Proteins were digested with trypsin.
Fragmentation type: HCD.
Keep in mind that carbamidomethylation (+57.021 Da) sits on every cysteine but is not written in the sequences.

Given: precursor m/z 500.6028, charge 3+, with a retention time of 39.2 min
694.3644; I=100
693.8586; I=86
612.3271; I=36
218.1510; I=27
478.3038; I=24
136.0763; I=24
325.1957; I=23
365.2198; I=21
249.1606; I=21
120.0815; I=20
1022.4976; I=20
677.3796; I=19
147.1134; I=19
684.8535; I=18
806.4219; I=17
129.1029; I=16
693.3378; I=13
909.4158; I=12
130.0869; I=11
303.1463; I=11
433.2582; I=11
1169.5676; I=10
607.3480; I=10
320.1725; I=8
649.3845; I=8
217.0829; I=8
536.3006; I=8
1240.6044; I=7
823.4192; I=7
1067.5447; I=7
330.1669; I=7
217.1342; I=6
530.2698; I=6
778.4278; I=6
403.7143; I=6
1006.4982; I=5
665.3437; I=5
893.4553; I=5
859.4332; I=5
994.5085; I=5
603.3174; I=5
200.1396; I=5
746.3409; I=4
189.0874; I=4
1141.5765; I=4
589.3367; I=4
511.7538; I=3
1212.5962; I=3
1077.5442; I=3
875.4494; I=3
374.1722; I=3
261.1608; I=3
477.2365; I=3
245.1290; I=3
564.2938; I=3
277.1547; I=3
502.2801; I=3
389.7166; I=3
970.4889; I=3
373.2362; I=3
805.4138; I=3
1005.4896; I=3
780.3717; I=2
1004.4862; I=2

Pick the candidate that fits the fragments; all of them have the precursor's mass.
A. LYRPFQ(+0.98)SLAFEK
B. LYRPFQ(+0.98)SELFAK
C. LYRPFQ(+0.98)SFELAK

Chosen: B (LYRPFQ(+0.98)SELFAK). Compare the matched b and y ions: 15 for A, 19 for B and 17 for C.

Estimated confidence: very strong
Fragment ions:
y11^2+ iso1: 694.3644
y11^2+: 693.8586
y10^2+: 612.3271
y2: 218.1510
y4: 478.3038
Y immonium: 136.0763
y3: 365.2198
a2: 249.1606
F immonium: 120.0815
b8: 1022.4976
b5: 677.3796
y1: 147.1134
y11-18^2+: 684.8535
b6: 806.4219
y1-18: 129.1029
y1-17: 130.0869
b3: 433.2582
y5: 607.3480
YR internal: 320.1725
a5: 649.3845
Q(+0.98)S internal: 217.0829
y7: 823.4192
y9: 1067.5447
SEL internal: 330.1669
b3^2+: 217.1342
a6: 778.4278
b6^2+: 403.7143
b7: 893.4553
a8: 994.5085
y10-18^2+: 603.3174
y2-18: 200.1396
Q(+0.98)S-28 internal: 189.0874
y5-18: 589.3367
b8^2+: 511.7538
b7-18: 875.4494
PFQ(+0.98) internal: 374.1722
LF internal: 261.1608
y8-17^2+: 477.2365
PF internal: 245.1290
YRPF internal: 564.2938
b2: 277.1547
y8: 970.4889
y7-18: 805.4138
b8-18 iso1: 1005.4896
b8-18: 1004.4862